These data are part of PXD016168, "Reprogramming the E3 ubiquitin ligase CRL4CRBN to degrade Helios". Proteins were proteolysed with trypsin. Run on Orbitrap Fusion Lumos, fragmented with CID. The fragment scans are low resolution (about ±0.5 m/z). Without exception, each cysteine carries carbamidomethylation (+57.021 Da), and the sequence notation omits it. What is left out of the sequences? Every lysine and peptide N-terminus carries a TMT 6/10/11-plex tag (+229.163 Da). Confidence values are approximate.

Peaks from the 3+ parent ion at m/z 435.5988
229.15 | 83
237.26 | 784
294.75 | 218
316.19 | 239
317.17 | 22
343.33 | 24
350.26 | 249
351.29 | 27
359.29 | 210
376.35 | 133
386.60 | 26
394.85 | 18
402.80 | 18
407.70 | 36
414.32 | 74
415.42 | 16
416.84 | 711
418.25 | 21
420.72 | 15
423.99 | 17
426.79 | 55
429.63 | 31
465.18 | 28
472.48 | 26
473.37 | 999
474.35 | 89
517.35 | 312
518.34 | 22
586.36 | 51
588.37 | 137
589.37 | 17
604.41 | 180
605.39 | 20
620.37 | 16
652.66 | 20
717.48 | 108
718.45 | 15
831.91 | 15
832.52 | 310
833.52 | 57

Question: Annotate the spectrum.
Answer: 473.37 y2, 237.26 y2²⁺, 416.84 b6²⁺, 517.35 b3, 832.52 b6, 350.26 b5-H2O²⁺, 294.75 y3²⁺, 359.29 b5²⁺ or y1-NH3, 604.41 b4, 588.37 y3, 376.35 y1, 717.48 b5, 474.35 y2 iso1, 833.52 b6 iso1, 586.36 b4-H2O, 407.70 b6-H2O²⁺, 429.63 p-H2O³⁺, 518.34 b3 iso1, 418.25 b2, 605.39 b4 iso1, 589.37 y3 iso1, 718.45 b5 iso1

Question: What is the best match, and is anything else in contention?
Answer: STVSLDPK
Match confidence: 0.99

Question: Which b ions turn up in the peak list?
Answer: b2, b3, b4, b5 and b6.